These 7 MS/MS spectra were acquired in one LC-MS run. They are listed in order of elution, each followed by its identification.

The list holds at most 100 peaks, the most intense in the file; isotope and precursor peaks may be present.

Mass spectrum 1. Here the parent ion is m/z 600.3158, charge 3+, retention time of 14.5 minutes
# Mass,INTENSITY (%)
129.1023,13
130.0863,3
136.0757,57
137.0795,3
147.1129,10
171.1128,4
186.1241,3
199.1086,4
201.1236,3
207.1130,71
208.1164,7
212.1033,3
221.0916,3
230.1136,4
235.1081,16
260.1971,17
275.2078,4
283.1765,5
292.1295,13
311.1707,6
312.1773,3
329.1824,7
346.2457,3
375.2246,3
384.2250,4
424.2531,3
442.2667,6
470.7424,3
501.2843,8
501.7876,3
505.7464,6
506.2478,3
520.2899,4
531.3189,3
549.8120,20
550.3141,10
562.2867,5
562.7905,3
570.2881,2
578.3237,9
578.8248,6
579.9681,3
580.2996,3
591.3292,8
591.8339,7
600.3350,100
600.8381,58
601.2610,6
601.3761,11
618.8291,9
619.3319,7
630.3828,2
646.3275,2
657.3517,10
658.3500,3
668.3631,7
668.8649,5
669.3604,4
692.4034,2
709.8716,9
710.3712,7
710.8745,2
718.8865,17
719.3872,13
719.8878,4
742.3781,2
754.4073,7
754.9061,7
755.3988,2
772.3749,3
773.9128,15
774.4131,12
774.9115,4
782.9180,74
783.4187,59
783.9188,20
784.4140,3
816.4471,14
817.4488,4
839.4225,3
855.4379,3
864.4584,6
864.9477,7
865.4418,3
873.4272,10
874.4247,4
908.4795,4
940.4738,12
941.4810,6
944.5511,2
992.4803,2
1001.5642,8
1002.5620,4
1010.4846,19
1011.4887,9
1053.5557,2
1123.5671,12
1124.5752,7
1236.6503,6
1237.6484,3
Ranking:
1. AYGATVILHTDHC[+71.0371]AKK (confidence 90%)
Ions assigned: 147.1129 (y1), 275.2078 (y2), 346.2457 (y3), 520.2899 (y4), 657.3517 (y5), 329.1824 (y5 2+), 772.3749 (y6), 873.4272 (y7), 1010.4846 (y8), 505.7464 (y8 2+), 1123.5671 (y9), 562.2867 (y9 2+), 1236.6503 (y10), 618.8291 (y10 2+), 668.3631 (y11 2+), 718.8865 (y12 2+), 754.4073 (y13 2+), 782.9180 (y14 2+), 864.4584 (y15 2+), 235.1081 (b2), 292.1295 (b3), 129.1023 (y1-H2O), 130.0863 (y1-NH3), 992.4803 (y8-H2O), 773.9128 (y14-H2O 2+), 855.4379 (y15-H2O 2+), 207.1130 (a2), 201.1236 (int. TV), 212.1033 (int. GAT-H2O), 221.0916 (int. YG), 230.1136 (int. GAT), 136.0757 (Y immonium), 137.0795 (Y immonium 13C), 208.1164 (a2 13C), 506.2478 (y8 2+ 13C), 562.7905 (y9 2+ 13C), 619.3319 (y10 2+ 13C), 658.3500 (y5 13C), 668.8649 (y11 2+ 13C), 719.3872 (y12 2+ 13C), 719.8878 (y12 2+ 13C2), 754.9061 (y13 2+ 13C), 774.4131 (y14-H2O 2+ 13C), 774.9115 (y14-H2O 2+ 13C2), 783.4187 (y14 2+ 13C), 783.9188 (y14 2+ 13C2), 784.4140 (y14 2+ 13C3), 874.4247 (y7 13C), 1011.4887 (y8 13C), 1124.5752 (y9 13C), 1237.6484 (y10 13C)
Another precursor seems to contribute: TPGKGEVGVDLK/2 at m/z 600.34, with 199.1086 (b2), 260.1971 (y2), 375.2246 (y3), 384.2250 (b4), 570.2881 (b6), 630.3828 (y6), 669.3604 (b7), 816.4471 (y8), 940.4738 (b10), 1001.5642 (y10), 1053.5557 (b11)

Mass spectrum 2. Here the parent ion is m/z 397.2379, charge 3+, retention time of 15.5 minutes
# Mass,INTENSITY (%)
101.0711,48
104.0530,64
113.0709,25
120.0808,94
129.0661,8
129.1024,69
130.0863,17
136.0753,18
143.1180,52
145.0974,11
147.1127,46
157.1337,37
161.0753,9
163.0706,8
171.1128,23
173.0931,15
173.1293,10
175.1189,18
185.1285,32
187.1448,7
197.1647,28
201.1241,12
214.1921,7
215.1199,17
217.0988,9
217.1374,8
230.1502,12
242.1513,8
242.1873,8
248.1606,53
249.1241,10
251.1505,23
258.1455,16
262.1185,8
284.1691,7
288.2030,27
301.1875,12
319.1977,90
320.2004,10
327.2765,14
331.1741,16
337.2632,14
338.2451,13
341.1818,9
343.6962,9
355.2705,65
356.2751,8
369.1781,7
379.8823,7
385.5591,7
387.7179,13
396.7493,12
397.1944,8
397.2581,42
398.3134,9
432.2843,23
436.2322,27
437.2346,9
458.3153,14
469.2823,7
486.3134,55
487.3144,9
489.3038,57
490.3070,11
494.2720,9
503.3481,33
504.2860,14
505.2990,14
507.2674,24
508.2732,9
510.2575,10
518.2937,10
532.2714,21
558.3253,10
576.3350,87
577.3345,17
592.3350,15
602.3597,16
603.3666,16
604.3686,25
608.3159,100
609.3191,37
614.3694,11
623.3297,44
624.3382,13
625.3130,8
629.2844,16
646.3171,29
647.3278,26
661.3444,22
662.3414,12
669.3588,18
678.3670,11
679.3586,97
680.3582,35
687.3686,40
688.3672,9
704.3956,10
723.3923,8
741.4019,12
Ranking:
1. KIIMQSGIATK (confidence 99%)
Ions assigned: 147.1127 (y1), 248.1606 (y2), 319.1977 (y3), 432.2843 (y4), 489.3038 (y5), 576.3350 (y6), 704.3956 (y7), 242.1873 (b2), 355.2705 (b3), 486.3134 (b4), 614.3694 (b5), 129.1024 (y1-H2O), 130.0863 (y1-NH3), 230.1502 (y2-H2O), 301.1875 (y3-H2O), 558.3253 (y6-H2O), 687.3686 (y7-NH3), 343.6962 (y7-H2O 2+), 337.2632 (b3-H2O), 338.2451 (b3-NH3), 469.2823 (b4-NH3), 741.4019 (b7-NH3), 214.1921 (a2), 327.2765 (a3), 458.3153 (a4), 242.1513 (int. GIA), 258.1455 (int. SGI), 101.0711 (Q immonium), 104.0530 (M immonium), 320.2004 (y3 13C), 356.2751 (b3 13C), 487.3144 (b4 13C), 490.3070 (y5 13C), 577.3345 (y6 13C), 688.3672 (y7-NH3 13C)

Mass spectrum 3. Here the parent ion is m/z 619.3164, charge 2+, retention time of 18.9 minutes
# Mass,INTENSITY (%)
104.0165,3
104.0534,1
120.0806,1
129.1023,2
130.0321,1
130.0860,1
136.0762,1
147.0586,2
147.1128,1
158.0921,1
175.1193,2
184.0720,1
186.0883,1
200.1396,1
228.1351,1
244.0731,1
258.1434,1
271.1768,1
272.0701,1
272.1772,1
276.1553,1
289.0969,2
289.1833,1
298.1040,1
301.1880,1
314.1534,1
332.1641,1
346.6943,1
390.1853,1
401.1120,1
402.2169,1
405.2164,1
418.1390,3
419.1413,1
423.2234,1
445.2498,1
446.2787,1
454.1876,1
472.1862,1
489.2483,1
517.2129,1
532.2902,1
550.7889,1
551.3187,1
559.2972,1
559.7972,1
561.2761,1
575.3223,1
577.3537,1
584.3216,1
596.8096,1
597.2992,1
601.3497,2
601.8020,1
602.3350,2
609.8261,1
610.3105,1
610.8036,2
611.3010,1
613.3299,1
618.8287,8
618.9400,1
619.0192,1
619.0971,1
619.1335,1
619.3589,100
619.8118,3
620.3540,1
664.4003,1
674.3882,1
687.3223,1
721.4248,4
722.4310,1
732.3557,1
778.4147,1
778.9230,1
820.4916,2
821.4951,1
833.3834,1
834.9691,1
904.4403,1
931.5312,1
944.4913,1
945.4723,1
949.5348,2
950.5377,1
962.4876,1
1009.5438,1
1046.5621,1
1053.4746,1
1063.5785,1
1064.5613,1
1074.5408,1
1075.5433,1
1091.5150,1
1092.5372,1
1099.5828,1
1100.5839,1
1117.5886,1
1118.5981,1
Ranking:
1. C[+71.0371]NEVGLKFEK (confidence 90%)
Ions assigned: 147.1128 (y1), 276.1553 (y2), 423.2234 (y3), 551.3187 (y4), 664.4003 (y5), 721.4248 (y6), 820.4916 (y7), 949.5348 (y8), 1063.5785 (y9), 532.2902 (y9 2+), 289.0969 (b2), 418.1390 (b3), 517.2129 (b4), 1091.5150 (b9), 129.1023 (y1-H2O), 130.0860 (y1-NH3), 258.1434 (y2-H2O), 405.2164 (y3-H2O), 931.5312 (y8-H2O), 272.0701 (b2-NH3), 401.1120 (b3-NH3), 147.0586 (a1), 610.3105 (precursor-H2O 2+), 610.8036 (precursor-NH3 2+), 446.2787 (int. GLKF), 120.0806 (F immonium), 419.1413 (b3 13C), 611.3010 (precursor-NH3 2+ 13C), 722.4310 (y6 13C), 821.4951 (y7 13C), 950.5377 (y8 13C)

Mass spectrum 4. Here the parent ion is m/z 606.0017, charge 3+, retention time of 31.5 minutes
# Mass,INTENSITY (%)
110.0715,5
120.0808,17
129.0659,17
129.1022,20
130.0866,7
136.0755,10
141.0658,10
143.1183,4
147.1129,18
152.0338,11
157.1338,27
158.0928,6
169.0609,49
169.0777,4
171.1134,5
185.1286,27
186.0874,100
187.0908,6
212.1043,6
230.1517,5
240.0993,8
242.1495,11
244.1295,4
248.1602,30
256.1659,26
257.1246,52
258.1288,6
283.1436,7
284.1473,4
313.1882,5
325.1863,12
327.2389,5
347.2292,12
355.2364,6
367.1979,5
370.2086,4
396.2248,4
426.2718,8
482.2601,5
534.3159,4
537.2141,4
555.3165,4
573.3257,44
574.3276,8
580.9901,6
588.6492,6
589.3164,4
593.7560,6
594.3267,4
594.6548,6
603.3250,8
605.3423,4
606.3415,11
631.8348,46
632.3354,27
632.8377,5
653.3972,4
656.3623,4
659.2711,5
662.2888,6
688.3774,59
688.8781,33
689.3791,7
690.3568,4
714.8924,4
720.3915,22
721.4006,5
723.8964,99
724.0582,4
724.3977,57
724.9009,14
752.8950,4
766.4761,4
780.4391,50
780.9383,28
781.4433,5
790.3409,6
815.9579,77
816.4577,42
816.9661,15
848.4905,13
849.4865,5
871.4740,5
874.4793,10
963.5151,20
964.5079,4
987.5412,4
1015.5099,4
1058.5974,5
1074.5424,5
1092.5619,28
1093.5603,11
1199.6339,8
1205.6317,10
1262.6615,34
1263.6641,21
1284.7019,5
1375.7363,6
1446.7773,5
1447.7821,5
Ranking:
1. GQAIALGLEDKFPEVTK (confidence 99%)
Ions assigned: 147.1129 (y1), 248.1602 (y2), 347.2292 (y3), 573.3257 (y5), 720.3915 (y6), 848.4905 (y7), 963.5151 (y8), 482.2601 (y8 2+), 1092.5619 (y9), 1205.6317 (y10), 603.3250 (y10 2+), 1262.6615 (y11), 631.8348 (y11 2+), 1375.7363 (y12), 688.3774 (y12 2+), 1446.7773 (y13), 723.8964 (y13 2+), 780.4391 (y14 2+), 815.9579 (y15 2+), 186.0874 (b2), 257.1246 (b3), 370.2086 (b4), 129.1022 (y1-H2O), 130.0866 (y1-NH3), 230.1517 (y2-H2O), 555.3165 (y5-H2O), 1074.5424 (y9-H2O), 714.8924 (y13-H2O 2+), 871.4740 (y16-NH3 2+), 169.0609 (b2-NH3), 240.0993 (b3-NH3), 594.3267 (b7-NH3), 158.0928 (a2), 143.1183 (int. LG-CO), 157.1338 (int. AI-CO), 171.1134 (int. LG), 185.1286 (int. AI), 242.1495 (int. ALG), 244.1295 (int. DK), 256.1659 (int. AIA), 313.1882 (int. QAI), 355.2364 (int. IALG), 120.0808 (F immonium), 187.0908 (b2 13C), 258.1288 (b3 13C), 574.3276 (y5 13C), 632.3354 (y11 2+ 13C), 632.8377 (y11 2+ 13C2), 688.8781 (y12 2+ 13C), 689.3791 (y12 2+ 13C2), 721.4006 (y6 13C), 724.3977 (y13 2+ 13C), 724.9009 (y13 2+ 13C2), 780.9383 (y14 2+ 13C), 781.4433 (y14 2+ 13C2), 816.4577 (y15 2+ 13C), 816.9661 (y15 2+ 13C2), 849.4865 (y7 13C), 1093.5603 (y9 13C), 1263.6641 (y11 13C), 1447.7821 (y13 13C)

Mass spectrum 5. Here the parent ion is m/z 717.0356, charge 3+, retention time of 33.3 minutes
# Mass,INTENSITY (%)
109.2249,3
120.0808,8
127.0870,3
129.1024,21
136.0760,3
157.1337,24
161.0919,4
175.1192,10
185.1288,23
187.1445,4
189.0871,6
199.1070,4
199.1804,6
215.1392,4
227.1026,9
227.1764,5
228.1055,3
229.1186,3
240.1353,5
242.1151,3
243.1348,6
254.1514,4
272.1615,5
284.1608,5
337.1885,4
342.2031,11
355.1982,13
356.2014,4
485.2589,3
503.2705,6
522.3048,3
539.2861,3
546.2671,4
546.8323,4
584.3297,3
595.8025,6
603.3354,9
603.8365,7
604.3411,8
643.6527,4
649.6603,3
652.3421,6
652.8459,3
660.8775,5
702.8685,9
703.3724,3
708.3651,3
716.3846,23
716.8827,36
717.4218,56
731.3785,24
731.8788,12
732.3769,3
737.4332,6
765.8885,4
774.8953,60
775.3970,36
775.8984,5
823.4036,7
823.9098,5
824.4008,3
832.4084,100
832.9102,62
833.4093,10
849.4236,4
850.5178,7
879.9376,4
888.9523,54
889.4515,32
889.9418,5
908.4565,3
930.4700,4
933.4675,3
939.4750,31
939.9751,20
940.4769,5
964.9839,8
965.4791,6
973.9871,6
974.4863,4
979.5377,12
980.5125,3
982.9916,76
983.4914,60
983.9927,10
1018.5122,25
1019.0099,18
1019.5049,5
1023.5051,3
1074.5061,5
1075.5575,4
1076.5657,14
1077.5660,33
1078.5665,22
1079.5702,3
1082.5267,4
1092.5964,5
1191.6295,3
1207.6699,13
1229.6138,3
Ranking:
1. LASTLDSGTIVSIVC[+71.0371]DRGDR (confidence 90%)
Ions assigned: 175.1192 (y1), 503.2705 (y4), 546.2671 (y9 2+), 595.8025 (y10 2+), 652.3421 (y11 2+), 702.8685 (y12 2+), 731.3785 (y13 2+), 774.8953 (y14 2+), 832.4084 (y15 2+), 888.9523 (y16 2+), 939.4750 (y17 2+), 982.9916 (y18 2+), 1018.5122 (y19 2+), 185.1288 (b2), 272.1615 (b3), 485.2589 (y4-H2O), 243.1348 (y4-H2O 2+), 1074.5061 (y9-NH3), 765.8885 (y14-H2O 2+), 823.4036 (y15-H2O 2+), 879.9376 (y16-H2O 2+), 973.9871 (y18-H2O 2+), 254.1514 (b3-H2O), 355.1982 (b4-H2O), 157.1337 (a2), 161.0919 (int. ST-CO), 187.1445 (int. TL-CO), 189.0871 (int. ST), 215.1392 (int. TL), 229.1186 (int. LD), 356.2014 (b4-H2O 13C), 652.8459 (y11 2+ 13C), 703.3724 (y12 2+ 13C), 731.8788 (y13 2+ 13C), 732.3769 (y13 2+ 13C2), 775.3970 (y14 2+ 13C), 775.8984 (y14 2+ 13C2), 823.9098 (y15-H2O 2+ 13C), 832.9102 (y15 2+ 13C), 833.4093 (y15 2+ 13C2), 889.4515 (y16 2+ 13C), 939.9751 (y17 2+ 13C), 940.4769 (y17 2+ 13C2), 974.4863 (y18-H2O 2+ 13C), 983.4914 (y18 2+ 13C), 983.9927 (y18 2+ 13C2), 1019.0099 (y19 2+ 13C), 1019.5049 (y19 2+ 13C2)
Another precursor seems to contribute: IIDIELSKLYAR/2 at m/z 717.42, with 227.1764 (b2), 342.2031 (b3), 522.3048 (y4), 584.3297 (b5), 737.4332 (y6), 850.5178 (y7), 1207.6699 (y10)

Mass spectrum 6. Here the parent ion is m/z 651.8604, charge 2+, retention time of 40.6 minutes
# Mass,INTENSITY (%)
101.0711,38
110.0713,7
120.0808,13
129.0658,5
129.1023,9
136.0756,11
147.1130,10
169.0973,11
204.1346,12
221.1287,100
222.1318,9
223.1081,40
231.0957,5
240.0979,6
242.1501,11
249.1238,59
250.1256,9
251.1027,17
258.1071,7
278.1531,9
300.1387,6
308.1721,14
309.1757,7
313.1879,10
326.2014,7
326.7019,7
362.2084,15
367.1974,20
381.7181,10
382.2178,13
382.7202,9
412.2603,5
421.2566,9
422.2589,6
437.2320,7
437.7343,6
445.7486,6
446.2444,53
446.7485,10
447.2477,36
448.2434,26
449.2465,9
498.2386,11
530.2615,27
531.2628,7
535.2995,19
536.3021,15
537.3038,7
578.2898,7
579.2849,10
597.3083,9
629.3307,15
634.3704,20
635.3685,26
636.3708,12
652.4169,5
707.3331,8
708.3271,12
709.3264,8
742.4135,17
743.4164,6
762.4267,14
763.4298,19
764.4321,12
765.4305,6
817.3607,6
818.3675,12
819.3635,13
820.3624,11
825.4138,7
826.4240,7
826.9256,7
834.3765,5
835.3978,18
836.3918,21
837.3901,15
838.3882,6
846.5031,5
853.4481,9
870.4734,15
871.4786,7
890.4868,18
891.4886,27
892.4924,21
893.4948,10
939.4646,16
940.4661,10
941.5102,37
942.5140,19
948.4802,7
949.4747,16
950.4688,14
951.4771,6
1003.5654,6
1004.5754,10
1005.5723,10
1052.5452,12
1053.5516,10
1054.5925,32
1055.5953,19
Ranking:
1. TFLAQLVYYGK (confidence 99%)
Ions assigned: 147.1130 (y1), 204.1346 (y2), 367.1974 (y3), 530.2615 (y4), 629.3307 (y5), 742.4135 (y6), 870.4734 (y7), 941.5102 (y8), 1054.5925 (y9), 249.1238 (b2), 362.2084 (b3), 129.1023 (y1-H2O), 853.4481 (y7-NH3), 221.1287 (a2), 313.1879 (int. LAQ), 101.0711 (Q immonium), 120.0808 (F immonium), 136.0756 (Y immonium), 222.1318 (a2 13C), 250.1256 (b2 13C), 531.2628 (y4 13C), 743.4164 (y6 13C), 871.4786 (y7 13C), 942.5140 (y8 13C), 1055.5953 (y9 13C)
Another precursor seems to contribute: VAHINVQQLLQEMPAMK/3 at m/z 650.68, with 278.1531 (y2), 308.1721 (b3), 421.2566 (b4), 446.2444 (y4), 535.2995 (b5), 634.3704 (b6), 762.4267 (b7), 890.4868 (b8), 1003.5654 (b9)

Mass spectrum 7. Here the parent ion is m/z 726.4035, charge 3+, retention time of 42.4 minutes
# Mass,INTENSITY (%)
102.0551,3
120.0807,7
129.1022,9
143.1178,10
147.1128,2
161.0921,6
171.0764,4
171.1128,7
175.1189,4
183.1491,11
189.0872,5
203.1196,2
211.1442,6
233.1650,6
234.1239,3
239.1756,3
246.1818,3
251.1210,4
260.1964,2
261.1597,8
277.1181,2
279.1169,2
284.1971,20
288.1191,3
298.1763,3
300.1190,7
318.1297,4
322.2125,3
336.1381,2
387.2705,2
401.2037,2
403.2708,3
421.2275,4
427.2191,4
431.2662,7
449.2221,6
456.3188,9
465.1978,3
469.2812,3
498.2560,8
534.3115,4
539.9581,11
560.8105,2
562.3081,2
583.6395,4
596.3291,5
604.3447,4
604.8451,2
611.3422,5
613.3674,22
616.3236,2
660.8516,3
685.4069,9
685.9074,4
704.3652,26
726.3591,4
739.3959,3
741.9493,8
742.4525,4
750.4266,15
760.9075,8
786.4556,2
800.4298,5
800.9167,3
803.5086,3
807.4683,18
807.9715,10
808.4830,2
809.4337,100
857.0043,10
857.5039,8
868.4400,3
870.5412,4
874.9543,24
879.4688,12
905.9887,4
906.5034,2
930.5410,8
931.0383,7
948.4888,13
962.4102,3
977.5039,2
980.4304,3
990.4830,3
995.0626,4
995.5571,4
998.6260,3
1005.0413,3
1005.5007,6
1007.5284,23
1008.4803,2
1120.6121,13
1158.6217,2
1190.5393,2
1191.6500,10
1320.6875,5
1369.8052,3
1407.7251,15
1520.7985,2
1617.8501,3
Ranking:
1. TSEFVMLGNSLKSDVLPIVK (confidence 99%)
Ions assigned: 147.1128 (y1), 246.1818 (y2), 456.3188 (y4), 998.6260 (y9), 1369.8052 (y13), 685.4069 (y13 2+), 741.9493 (y14 2+), 807.4683 (y15 2+), 857.0043 (y16 2+), 930.5410 (y17 2+), 995.0626 (y18 2+), 189.0872 (b2), 318.1297 (b3), 465.1978 (b4), 129.1022 (y1-H2O), 171.0764 (b2-H2O), 300.1190 (b3-H2O), 1007.5284 (b19-NH3 2+), 161.0921 (a2), 102.0551 (E immonium), 120.0807 (F immonium), 685.9074 (y13 2+ 13C), 742.4525 (y14 2+ 13C), 807.9715 (y15 2+ 13C), 857.5039 (y16 2+ 13C), 931.0383 (y17 2+ 13C), 995.5571 (y18 2+ 13C)

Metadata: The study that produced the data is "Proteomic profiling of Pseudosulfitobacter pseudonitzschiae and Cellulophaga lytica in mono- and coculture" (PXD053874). Species listed for the study: Cellulophaga lytica and Pseudosulfitobacter pseudonitzschiae. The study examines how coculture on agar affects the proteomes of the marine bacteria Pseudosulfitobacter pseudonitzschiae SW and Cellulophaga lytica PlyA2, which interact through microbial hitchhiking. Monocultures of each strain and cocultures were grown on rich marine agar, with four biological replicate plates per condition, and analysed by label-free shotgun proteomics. Sample conditions: material: cells from agar colonies; medium: RMAR agar (1.2% agar). Peptides were generated by digestion with trypsin. Acquisition details: instrument Orbitrap Exploris 480, fragmentation HCD.